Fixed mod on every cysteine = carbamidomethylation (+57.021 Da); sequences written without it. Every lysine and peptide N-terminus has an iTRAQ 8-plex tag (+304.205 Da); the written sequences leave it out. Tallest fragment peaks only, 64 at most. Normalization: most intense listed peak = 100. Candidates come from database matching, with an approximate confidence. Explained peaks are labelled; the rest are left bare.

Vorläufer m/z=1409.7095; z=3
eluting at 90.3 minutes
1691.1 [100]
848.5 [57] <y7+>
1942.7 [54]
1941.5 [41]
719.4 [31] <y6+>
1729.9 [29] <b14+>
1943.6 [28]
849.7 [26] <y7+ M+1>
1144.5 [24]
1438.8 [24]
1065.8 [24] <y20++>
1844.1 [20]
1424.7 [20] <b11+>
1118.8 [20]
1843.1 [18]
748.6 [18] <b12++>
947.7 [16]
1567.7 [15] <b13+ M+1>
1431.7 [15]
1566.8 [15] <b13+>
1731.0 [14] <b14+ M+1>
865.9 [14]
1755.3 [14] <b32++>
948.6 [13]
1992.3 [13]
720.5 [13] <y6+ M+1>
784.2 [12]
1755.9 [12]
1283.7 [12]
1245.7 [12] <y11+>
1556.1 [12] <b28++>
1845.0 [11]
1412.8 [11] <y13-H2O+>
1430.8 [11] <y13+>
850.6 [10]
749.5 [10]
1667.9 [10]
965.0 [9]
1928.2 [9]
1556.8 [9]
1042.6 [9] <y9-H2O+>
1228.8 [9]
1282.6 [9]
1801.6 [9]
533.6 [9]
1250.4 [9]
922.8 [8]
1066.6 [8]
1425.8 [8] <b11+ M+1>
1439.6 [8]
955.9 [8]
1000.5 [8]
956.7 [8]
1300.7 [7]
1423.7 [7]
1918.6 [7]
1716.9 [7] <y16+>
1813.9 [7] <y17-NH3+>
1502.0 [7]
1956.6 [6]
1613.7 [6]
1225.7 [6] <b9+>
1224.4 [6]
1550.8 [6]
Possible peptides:
#1 ALCGFTEAAAQAAYLVGVSDPNSQAGQQGLVEPTQFAR 90%
PTMs: only the fixed ones
Formula: C177[13C]7H288N51[15N]O60S
Theoretical neutral mass: 4226.1009 Da
Error: +1.4 ppm
Matched intensity: 35%
Bond coverage: 12 of 37
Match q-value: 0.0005
Neutral mass: 4226.107 Da

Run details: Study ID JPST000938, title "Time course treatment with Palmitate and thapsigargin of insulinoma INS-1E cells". This sample is of Rattus rattus origin. Experimental condition: material: INS-1E insulinoma cells; strain: INS-1E. The peptides come from proteins digested with trypsin. Fragmentation: CID; instrument: LTQ Orbitrap Velos. MS2 resolution: low (0.5 m/z tolerance).